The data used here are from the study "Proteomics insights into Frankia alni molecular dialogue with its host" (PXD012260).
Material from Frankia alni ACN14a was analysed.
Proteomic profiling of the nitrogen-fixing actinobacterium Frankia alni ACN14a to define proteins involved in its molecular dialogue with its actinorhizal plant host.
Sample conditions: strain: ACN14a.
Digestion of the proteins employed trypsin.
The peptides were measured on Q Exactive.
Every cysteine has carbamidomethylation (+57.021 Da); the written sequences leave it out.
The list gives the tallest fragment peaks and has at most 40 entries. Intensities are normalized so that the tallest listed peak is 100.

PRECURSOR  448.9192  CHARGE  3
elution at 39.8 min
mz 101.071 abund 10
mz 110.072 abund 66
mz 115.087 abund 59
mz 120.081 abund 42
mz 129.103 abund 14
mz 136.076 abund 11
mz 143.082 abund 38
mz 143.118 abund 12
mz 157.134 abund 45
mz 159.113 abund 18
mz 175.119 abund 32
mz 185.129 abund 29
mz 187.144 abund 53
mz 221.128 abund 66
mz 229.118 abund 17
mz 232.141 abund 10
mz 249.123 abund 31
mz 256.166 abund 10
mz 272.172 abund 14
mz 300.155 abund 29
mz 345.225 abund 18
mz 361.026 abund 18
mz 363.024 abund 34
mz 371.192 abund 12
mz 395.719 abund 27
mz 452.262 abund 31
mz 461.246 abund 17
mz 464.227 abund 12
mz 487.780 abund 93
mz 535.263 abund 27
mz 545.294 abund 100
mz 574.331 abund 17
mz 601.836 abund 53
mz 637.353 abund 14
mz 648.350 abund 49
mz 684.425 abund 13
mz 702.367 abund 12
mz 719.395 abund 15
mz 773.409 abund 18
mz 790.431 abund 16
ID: AALDALAAYGRPR
Confidence: near certain, 99%
Monoisotopic mass: 1343.7310 Da
Precursor mass error: +3.6 ppm
Intensity explained: 56%
Protein match: PyrR bifunctional protein (pyrR, Q0RF76)
Protein's organism: Frankia alni
Neutral mass: 1343.736 Da
Fragment matches:
mz 101.071 abund 10 unknown
mz 110.072 abund 66 unknown
mz 115.087 abund 59 a2
mz 120.081 abund 42 unknown
mz 129.103 abund 14 unknown
mz 136.076 abund 11 Imm-Y
mz 143.082 abund 38 b2
mz 143.118 abund 12 unknown
mz 157.134 abund 45 int(AL-CO)
mz 159.113 abund 18 unknown
mz 175.119 abund 32 y1
mz 185.129 abund 29 int(AL)
mz 187.144 abund 53 unknown
mz 221.128 abund 66 unknown
mz 229.118 abund 17 int(LD)
mz 232.141 abund 10 unknown
mz 249.123 abund 31 unknown
mz 256.166 abund 10 b3
mz 272.172 abund 14 y2
mz 300.155 abund 29 int(ALD)
mz 345.225 abund 18 unknown
mz 361.026 abund 18 unknown
mz 363.024 abund 34 unknown
mz 371.192 abund 12 b4
mz 395.719 abund 27 y7++
mz 452.262 abund 31 y8++
mz 461.246 abund 17 unknown
mz 464.227 abund 12 unknown
mz 487.780 abund 93 y9++
mz 535.263 abund 27 unknown
mz 545.294 abund 100 y10++
mz 574.331 abund 17 unknown
mz 601.836 abund 53 y11++
mz 637.353 abund 14 y12++
mz 648.350 abund 49 unknown
mz 684.425 abund 13 unknown
mz 702.367 abund 12 y6-NH3
mz 719.395 abund 15 y6
mz 773.409 abund 18 y7-NH3
mz 790.431 abund 16 y7